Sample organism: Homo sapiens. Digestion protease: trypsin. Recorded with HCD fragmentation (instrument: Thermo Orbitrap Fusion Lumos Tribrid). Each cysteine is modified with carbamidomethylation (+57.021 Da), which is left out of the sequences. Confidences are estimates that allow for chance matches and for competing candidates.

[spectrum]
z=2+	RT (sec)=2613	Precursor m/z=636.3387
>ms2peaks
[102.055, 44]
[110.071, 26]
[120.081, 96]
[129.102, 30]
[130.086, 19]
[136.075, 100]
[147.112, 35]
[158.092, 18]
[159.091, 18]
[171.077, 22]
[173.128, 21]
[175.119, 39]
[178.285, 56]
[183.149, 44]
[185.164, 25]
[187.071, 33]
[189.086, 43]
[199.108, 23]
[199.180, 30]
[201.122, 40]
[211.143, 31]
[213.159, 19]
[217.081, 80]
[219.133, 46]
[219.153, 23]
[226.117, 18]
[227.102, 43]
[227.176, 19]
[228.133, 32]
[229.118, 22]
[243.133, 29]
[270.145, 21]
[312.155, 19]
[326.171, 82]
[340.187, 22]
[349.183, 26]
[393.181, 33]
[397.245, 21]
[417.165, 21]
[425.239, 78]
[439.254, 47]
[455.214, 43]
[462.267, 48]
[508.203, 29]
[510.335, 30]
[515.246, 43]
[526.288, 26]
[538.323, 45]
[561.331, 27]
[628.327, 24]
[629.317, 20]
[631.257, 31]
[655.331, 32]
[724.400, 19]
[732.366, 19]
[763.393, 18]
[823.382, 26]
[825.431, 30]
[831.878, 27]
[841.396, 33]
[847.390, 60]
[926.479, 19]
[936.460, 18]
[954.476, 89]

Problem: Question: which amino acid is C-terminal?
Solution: Serine, i.e. S.

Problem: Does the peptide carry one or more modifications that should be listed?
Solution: No reportable modification.

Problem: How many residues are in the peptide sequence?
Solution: Residues: 12.

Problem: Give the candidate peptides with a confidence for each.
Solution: LPIDVTEGEVIS - confident

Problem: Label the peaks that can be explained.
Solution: 219.13 [y2], 211.14 [b2], 439.25 [b4], 538.32 [b5], 825.43 [b8], 954.48 [b9], 201.12 [y2-18], 936.46 [b9-18], 183.15 [a2], 926.48 [a9], 102.06 [Imm-E]

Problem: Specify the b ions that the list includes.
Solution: b2, b4, b5, b8 and b9.

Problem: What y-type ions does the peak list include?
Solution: y2.

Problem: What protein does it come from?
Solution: Polypyrimidine tract-binding protein 1 (PTBP1, P26599), residues 66 to 77.